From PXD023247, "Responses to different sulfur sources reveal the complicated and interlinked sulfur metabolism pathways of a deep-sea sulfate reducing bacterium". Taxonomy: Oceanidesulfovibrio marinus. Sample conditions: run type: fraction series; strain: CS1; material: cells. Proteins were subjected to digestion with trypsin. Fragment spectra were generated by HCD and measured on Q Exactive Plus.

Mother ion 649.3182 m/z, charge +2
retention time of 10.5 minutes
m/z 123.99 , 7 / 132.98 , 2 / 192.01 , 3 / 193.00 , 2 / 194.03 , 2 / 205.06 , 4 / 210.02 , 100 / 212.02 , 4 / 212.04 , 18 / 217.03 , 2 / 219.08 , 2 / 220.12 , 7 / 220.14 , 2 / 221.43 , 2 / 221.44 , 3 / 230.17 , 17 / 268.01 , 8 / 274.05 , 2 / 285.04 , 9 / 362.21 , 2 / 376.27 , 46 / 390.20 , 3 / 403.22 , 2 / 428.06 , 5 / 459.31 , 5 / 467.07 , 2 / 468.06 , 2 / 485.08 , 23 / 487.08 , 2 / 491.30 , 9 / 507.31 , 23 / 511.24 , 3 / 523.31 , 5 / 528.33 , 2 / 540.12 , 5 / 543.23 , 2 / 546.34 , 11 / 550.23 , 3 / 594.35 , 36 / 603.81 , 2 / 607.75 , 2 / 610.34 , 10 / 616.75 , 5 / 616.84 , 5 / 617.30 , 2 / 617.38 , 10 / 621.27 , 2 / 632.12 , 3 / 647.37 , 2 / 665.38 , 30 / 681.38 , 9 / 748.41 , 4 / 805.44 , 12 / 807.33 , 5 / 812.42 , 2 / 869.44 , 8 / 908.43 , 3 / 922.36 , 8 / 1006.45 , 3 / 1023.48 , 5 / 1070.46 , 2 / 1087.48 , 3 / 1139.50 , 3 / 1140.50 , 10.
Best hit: [TMT6plex]-C[Carbamidomethyl]C[Carbamidomethyl]AADDK[TMT6plex]
ID confidence: 95%
Also possible: none
Mods: a TMT 6/10/11-plex tag on the N-terminus, carbamidomethylation on C1, carbamidomethylation on C2 and a TMT 6/10/11-plex tag on K7 | Molecular formula: C46[13C]8H90N12[15N]2O18S2 | Monoisotopic mass: 1296.6208 Da | Share of listed intensity explained: 18% | Bonds covered: 5 of 6 | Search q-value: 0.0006 | Neutral mass: 1296.622 Da | Residues the ladder does not order: A4-D5
Peak identities: 376.27 (y1); 230.17 (tag ion); 491.30 (y2); 922.36 (b6); 807.33 (b5); 908.43 (y6); 390.20 (b1); 550.23 (b2); 621.27 (b3); 362.21 (a1)